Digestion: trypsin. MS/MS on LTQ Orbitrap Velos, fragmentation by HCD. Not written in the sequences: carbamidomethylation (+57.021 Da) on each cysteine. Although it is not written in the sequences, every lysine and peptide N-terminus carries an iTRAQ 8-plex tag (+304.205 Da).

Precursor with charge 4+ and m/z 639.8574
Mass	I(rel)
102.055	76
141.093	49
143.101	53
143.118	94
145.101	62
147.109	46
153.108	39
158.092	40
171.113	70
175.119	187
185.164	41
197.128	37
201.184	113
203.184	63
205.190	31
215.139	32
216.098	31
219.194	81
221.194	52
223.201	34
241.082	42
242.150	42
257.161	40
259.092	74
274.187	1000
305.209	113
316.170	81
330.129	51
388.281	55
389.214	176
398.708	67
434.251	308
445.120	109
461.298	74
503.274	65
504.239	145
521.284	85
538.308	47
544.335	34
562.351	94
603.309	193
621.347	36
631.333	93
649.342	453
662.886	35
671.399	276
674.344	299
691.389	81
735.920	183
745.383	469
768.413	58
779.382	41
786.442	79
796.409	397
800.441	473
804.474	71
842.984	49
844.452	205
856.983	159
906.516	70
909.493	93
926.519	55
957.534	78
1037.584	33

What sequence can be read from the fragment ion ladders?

Taking the precursor at m/z 639.8574 with its charge of 4+, we get a neutral mass of 2555.400 Da.

From a start of water plus a proton (19.018), the y ions read from the C-terminal end:
y1 175.119: +156.101 = R
y2 274.187: +99.068 = V
y3 389.214: +115.027 = D
y4 504.239: +115.025 = D
y5 603.309: +99.070 = V
y6 674.344: +71.035 = A
y7 745.383: +71.039 = A
y8 844.452: +99.069 = V
y9 957.534: +113.082 = L/I
Gap between the last y ion and the whole peptide (MH+): 1598.87 = a gap, left open

b ladder (N-terminus first), start = proton (1.007):
b1 434.251: +433.244 = E with the terminal +304.21
b2 521.284: +87.033 = S
b3 649.342: +128.058 = Q
b4 796.409: +147.067 = F
b5 909.493: +113.084 = L/I

From b 909.493, y 957.534 and the neutral mass: 690.39 = a gap, left open

Sequence with mass gaps: ESQFL{690.39}LVAAVDDVR. L is written for L/I.

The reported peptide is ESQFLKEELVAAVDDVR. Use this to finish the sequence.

K[+304.2054]EE accounts for the 690.39 gap (calc. 690.386).
Its calculated mass is 2555.406 Da, and the precursor gives 2555.400.

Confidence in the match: 99%
Fragment ions:
274.187 → y2
800.441 → b8++
745.383 → y7
649.342 → b3
796.409 → b4
434.251 → b1
674.344 → y6
671.399 → b6++
844.452 → y8
603.309 → y5
175.119 → y1
735.920 → b7++
389.214 → y3
856.983 → b9++
504.239 → y4
305.209 → cleaved tag
562.351 → internal KE
143.118 → internal VA-CO
909.493 → b5
631.333 → b3-H2O
521.284 → b2
691.389 → internal KEE
957.534 → y9
102.055 → imm(E)
259.092 → internal EE
804.474 → internal LKEE
906.516 → b10++
171.113 → internal VA
503.274 → b2-H2O
768.413 → a4
330.129 → internal VDD
242.150 → internal VAA
241.082 → internal EE-H2O
779.382 → b4-NH3
158.092 → y1-NH3
257.161 → y2-NH3
621.347 → a3
662.886 → b6-NH3++
544.335 → internal KE-H2O
216.098 → internal SQ